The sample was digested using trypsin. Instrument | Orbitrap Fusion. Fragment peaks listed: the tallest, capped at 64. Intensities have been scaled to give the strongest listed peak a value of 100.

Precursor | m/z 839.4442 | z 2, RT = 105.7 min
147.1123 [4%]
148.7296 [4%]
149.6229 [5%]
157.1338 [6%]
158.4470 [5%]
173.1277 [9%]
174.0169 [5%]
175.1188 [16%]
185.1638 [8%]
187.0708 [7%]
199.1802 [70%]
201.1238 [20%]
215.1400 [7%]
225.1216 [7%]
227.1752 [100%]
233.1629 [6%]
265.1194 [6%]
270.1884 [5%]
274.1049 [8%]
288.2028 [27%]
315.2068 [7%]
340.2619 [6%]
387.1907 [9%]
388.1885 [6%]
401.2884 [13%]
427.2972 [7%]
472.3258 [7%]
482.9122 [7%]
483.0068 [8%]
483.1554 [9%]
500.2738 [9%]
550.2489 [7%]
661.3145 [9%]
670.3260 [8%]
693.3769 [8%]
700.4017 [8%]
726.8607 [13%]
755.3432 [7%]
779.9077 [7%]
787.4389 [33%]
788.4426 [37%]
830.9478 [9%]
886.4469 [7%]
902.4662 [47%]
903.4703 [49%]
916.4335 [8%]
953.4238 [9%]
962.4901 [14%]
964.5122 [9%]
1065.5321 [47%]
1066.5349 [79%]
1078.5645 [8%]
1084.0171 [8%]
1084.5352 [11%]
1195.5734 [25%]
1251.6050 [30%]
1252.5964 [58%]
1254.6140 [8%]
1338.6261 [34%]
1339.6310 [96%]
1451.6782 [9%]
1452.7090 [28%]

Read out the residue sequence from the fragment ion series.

For the precursor at m/z 839.4442 in charge state 2+, the neutral mass is 1676.874 Da.

Take water plus a proton (19.018) as the start and read the y series from the C-terminus:
y1 175.1188: +156.1010 = R
y2 288.2028: +113.0840 = L/I
y3 401.2884: +113.0856 = L/I
y4 472.3258: +71.0374 = A
y6 700.4017: +228.0759 = a mass that would fit M + P, or N + N
y7 787.4389: +87.0372 = S
y8 902.4662: +115.0273 = D
y9 1065.5321: +163.0659 = Y
y? 1251.6050: +186.0729 = a mass that would fit W, or A + D, or E + G
y? 1338.6261: +87.0211 = S
Subtract the last y ion from the whole peptide (MH+): 339.26 = a stretch that the mass alone does not identify

b series, N-terminal residue first, counted from a proton (1.007):
b2 227.1752: +226.1679 = possibly L/I + L/I
b3 340.2619: +113.0867 = L/I
b4 427.2972: +87.0353 = S

Together the steps give [226.1679 Da]LS[186.0729 Da]YDS[228.0759 Da]ALLR, with each open stretch written as its mass. I and L are not distinguished.

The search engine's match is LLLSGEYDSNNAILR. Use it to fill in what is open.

226.1679: LL, 226.168 by calculation
186.0729: GE, 186.064 by calculation
228.0759: NN, 228.086 by calculation
The whole peptide comes to 1676.873 Da, against 1676.874 measured.

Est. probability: 0.99
Peak identities: 175.1188 y1; 199.1802 a2; 227.1752 b2; 274.1049 internal SGE; 288.2028 y2; 340.2619 b3; 401.2884 y3; 427.2972 b4; 472.3258 y4; 661.3145 y12-NH3^2; 700.4017 y6; 787.4389 y7; 902.4662 y8; 903.4703 y8+i; 1065.5321 y9; 1251.6050 y11; 1338.6261 y12